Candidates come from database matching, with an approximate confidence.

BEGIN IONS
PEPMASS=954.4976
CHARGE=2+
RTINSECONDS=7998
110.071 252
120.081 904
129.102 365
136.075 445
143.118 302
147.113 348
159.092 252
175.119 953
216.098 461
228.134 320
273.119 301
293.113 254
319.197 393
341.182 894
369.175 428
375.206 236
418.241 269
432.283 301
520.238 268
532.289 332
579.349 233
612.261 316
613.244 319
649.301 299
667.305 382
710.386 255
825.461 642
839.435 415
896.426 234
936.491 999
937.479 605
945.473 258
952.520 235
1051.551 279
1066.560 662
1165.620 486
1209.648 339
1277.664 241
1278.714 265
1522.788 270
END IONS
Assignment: QSGIEDLVNIEMFLTAK, 0.90
PTMs: none; Theoretical neutral mass: 1906.9710 Da; Mass error: +5.0 ppm; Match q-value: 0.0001; From protein: E3 ubiquitin-protein transferase MAEA (Maea, Q4VC33); Neutral mass: 1906.981 Da; Order not shown by the fragments: Q1-S2, E5-D6, T15-A16
Interpreted peaks: 120.081 -> imm. F; 129.102 -> y1-H2O; 147.113 -> y1; 216.098 -> b2; 228.134 -> internal NI; 273.119 -> b3; 319.197 -> y3; 369.175 -> b4-NH3; 432.283 -> y4; 579.349 -> y5; 612.261 -> b6-H2O; 613.244 -> b6-NH3; 710.386 -> y6; 839.435 -> y7; 945.473 -> precursor-H2O^2+; 952.520 -> y8; 1051.551 -> b10-H2O; 1066.560 -> y9; 1165.620 -> y10; 1278.714 -> y11; 1522.788 -> y13

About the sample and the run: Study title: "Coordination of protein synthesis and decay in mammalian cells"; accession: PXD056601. Material from Mus musculus was analysed. Cleavage enzyme: trypsin. MS/MS on Orbitrap Exploris 480, fragmentation by HCD.